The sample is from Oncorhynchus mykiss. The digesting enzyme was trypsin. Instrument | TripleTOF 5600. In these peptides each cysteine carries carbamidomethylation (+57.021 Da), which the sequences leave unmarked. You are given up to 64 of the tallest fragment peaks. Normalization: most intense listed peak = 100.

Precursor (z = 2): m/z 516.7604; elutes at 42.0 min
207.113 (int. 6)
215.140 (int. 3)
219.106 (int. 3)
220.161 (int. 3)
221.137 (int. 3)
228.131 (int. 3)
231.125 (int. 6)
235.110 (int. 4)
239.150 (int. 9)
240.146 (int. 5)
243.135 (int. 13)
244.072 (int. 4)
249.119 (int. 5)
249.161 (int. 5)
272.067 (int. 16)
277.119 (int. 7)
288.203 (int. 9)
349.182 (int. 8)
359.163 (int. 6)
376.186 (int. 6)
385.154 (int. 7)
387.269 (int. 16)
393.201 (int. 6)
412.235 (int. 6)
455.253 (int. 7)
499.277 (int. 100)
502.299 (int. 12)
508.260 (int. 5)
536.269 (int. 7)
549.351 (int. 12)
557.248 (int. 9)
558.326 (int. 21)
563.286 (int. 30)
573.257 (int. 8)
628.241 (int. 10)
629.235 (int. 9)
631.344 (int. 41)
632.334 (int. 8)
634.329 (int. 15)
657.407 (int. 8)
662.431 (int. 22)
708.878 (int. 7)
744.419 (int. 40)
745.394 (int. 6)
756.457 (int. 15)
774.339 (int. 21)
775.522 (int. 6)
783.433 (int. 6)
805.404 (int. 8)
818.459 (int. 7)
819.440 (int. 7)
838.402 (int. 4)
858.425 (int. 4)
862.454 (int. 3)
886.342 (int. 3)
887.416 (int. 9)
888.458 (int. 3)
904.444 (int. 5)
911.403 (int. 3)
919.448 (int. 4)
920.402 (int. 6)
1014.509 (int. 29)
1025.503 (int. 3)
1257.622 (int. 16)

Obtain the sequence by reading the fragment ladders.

In neutral form, the 2+ precursor at m/z 516.7604 has a mass of 1031.506 Da.

The y ladder begins at 19.018 (water plus a proton) and is read from the C-terminus:
y2 288.203: +269.185 = a gap that may be L/I + R (this step gives no order)
y3 387.269: +99.066 = V
y4 502.299: +115.030 = D
y5 631.344: +129.045 = E
y6 744.419: +113.075 = L/I
y7 904.444: +160.025 = C(+57.02)
MH+ exceeds the last y ion by 128.07, corresponding to Q

Reading, N- to C-terminus: QCLEDV<gap 269.185> (unresolved stretches are given as masses). Leu and Ile weigh the same, so both are written L.

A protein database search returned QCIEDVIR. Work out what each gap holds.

IR weighs 269.185, for the gap of 269.185.
Its calculated mass is 1031.507 Da, and the precursor gives 1031.506.

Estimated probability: 99%
Peak annotations:
- y4-NH3++, 243.14
- b2-NH3, 272.07
- y2, 288.20
- b3-NH3, 385.15
- y3, 387.27
- y4, 502.30
- b5-H2O, 628.24
- b5-NH3, 629.24
- y5, 631.34
- y6, 744.42
- y7-NH3, 887.42
- y7, 904.44